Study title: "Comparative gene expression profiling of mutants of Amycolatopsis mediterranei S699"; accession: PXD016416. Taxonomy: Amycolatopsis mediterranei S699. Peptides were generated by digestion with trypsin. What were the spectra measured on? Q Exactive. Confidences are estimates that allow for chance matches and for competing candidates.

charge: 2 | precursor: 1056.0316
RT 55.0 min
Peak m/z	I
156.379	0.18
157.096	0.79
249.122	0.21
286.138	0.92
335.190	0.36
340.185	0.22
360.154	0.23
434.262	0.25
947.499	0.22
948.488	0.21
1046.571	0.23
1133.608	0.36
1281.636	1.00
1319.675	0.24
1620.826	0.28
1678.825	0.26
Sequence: GVEFPDFWSVNATNIVTSK [0.99]
Mass error: +5.5 ppm | Bonds covered: 9 of 18 | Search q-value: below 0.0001 | Residues the ladder does not order: G1-V2, P5-F7, N11-I15, T17-K19
Fragment ions: b2+ at 157.096, b3+ at 286.138, y3+ at 335.190, internal FPD at 360.154, y4+ at 434.262, y9+ at 947.499, y10+ at 1046.571, y11+ at 1133.608, y12+ at 1319.675, y15+ at 1678.825